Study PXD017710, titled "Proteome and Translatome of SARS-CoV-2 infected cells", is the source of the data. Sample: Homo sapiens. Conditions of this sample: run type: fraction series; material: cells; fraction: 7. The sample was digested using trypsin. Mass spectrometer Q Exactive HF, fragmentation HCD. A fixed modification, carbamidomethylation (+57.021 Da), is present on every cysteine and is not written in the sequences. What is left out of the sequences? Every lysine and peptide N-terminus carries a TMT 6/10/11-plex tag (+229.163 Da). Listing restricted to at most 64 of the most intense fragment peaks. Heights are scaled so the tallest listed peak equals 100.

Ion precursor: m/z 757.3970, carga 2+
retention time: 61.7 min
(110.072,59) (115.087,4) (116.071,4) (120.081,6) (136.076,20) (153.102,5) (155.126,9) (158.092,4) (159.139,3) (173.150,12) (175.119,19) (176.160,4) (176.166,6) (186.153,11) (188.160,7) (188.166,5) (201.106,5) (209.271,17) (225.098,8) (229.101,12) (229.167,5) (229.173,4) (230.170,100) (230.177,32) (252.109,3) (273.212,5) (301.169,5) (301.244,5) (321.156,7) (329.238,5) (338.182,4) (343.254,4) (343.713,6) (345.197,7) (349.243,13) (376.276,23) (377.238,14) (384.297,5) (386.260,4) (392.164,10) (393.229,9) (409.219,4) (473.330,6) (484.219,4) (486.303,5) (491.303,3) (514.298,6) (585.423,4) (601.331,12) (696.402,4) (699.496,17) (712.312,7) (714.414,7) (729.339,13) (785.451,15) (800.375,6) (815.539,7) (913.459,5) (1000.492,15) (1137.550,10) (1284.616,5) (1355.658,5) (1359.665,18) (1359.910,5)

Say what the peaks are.
110.072 = imm(H); 120.081 = imm(F); 136.076 = imm(Y); 158.092 = y1-NH3; 175.119 = y1; 230.170 = cleaved tag; 321.156 = y2-NH3; 338.182 = y2; 349.243 = a1; 377.238 = b1; 392.164 = int. PMY; 393.229 = b5++; 409.219 = int. HSLA; 484.219 = y3-NH3; 486.303 = a2; 514.298 = b2; 601.331 = b3; 696.402 = b4-H2O; 712.312 = y5-NH3; 714.414 = b4; 729.339 = y5; 785.451 = b5; 800.375 = y6; 913.459 = y7; 1000.492 = y8; 1137.550 = y9

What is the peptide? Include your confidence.
FHSLAPMYYR
Posterior probability: 99%